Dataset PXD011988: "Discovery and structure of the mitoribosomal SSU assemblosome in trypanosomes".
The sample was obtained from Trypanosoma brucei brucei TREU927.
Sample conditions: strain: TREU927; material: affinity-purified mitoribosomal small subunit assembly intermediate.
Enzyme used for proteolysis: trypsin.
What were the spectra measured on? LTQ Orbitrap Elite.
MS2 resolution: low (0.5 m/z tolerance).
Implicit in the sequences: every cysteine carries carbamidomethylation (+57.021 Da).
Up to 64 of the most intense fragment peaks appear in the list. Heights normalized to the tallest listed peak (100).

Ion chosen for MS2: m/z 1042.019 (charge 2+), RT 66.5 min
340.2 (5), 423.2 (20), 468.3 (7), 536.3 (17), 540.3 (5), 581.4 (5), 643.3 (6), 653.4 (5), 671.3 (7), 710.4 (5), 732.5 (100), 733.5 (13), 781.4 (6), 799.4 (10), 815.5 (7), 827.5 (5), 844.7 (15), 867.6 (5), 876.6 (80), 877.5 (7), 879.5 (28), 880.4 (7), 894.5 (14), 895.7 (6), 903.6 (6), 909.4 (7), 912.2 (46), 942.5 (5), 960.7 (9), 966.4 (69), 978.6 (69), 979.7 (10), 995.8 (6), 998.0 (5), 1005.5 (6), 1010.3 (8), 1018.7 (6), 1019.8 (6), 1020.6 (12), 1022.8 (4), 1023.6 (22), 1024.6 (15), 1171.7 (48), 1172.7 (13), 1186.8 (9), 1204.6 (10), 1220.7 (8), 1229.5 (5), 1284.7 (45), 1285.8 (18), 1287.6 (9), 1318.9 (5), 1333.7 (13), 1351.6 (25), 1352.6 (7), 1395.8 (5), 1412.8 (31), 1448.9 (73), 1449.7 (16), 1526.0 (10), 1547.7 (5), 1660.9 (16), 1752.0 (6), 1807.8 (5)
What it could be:
  EMAPELQLEYM[Oxidation]PVLFTR - firm
PTMs: oxidation on M11
Elemental formula: C94H147N21O28S2
Calculated mass: 2082.0166 Da
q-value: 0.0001
From protein: Uncharacterized protein (Tb06.4F7.230, Q586A6)
Location: 10-26
Taxon: Trypanosoma brucei
Observed mass: 2082.023 Da
Stretches of unproven order: E1-M2, P4-E5, E9-Y10, P12-V13, T16-R17
Fragment ions: 423.2: y3+, 536.3: y4+, 540.3: b5-H2O+, 643.3: a6+, 653.4: b6-H2O+, 671.3: b6+, 732.5: y6+, 733.5: y6+ isotope, 781.4: b7-H2O+, 799.4: b7+, 867.6: y14-H2O++, 876.6: y14++, 879.5: y7+, 880.4: y7+ isotope, 894.5: b8-H2O+, 912.2: y15++, 1023.6: b9-H2O+, 1171.7: y9+, 1172.7: y9+ isotope, 1204.6: b10+, 1284.7: y10+, 1285.8: y10+ isotope, 1333.7: b11-H2O+, 1351.6: b11+, 1352.6: b11+ isotope, 1395.8: y11-NH3+, 1412.8: y11+, 1526.0: y12+, 1547.7: b13+, 1660.9: b14+, 1752.0: y14+, 1807.8: b15+